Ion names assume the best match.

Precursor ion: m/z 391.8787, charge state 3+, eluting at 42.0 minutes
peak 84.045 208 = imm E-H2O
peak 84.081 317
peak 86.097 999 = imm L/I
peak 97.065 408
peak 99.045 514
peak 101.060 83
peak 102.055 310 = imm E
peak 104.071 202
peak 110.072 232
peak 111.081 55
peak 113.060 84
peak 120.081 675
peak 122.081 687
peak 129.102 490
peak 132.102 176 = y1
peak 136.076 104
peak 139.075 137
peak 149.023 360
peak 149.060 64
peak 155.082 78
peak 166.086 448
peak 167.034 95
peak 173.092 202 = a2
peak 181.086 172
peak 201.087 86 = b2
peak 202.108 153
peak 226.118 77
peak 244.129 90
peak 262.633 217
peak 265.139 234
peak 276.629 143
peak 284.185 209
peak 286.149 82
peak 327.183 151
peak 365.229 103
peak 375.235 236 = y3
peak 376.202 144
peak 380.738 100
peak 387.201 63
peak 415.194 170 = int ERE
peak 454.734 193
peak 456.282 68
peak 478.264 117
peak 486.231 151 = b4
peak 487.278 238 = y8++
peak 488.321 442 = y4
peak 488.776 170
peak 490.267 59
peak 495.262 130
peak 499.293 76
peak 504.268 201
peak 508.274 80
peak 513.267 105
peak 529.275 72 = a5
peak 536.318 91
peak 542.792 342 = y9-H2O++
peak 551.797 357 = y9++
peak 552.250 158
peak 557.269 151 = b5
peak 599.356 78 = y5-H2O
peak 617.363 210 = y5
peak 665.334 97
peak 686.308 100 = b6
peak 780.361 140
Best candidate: AEREAEIRSL 99%
Chemical formula: C48H84N16O18
Calculated monoisotopic mass: 1172.6149 Da
Bond coverage: 7 of 9
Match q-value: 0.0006
Order taken from the database: R3-E4, R8-S9

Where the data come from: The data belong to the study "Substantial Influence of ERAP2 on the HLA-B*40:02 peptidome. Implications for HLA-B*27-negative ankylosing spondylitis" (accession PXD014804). Sample organism: Homo sapiens. Experimental condition: strain: HMy2.C1R transfected with HLA-B*40:02; material: B lymphoblastoid cells; extract: HLA class I-bound peptides (W6/32 immunoaffinity, acid elution). The samples were not digested with a protease. Mass spectrometer Q Exactive, fragmentation HCD.